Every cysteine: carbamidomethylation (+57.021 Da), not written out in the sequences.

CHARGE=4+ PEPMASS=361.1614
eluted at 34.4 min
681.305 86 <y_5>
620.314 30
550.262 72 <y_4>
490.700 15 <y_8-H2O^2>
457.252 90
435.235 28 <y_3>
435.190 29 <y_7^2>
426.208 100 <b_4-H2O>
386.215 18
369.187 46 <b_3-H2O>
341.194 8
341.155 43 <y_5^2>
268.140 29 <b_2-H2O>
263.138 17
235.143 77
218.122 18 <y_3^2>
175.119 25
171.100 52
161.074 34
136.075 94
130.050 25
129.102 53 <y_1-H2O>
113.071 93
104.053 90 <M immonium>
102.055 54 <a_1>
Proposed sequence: ERTGEGMMDCKK [90%]
Modifications: only the fixed ones; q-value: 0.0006; Protein's organism: Pseudomonas putida; Precursor neutral mass: 1440.616 Da

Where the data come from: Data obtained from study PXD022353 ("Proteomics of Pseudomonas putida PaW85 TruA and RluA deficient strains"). The sample derives from Pseudomonas putida KT2440. Recorded for this sample: strain: PaW85 (KT2440 isogenic); material: whole cells; genotype: rluA deletion; medium: M9 glucose + casamino acids; time: mid-log phase. Peptides were generated by digestion with trypsin. Acquired on LTQ Orbitrap XL.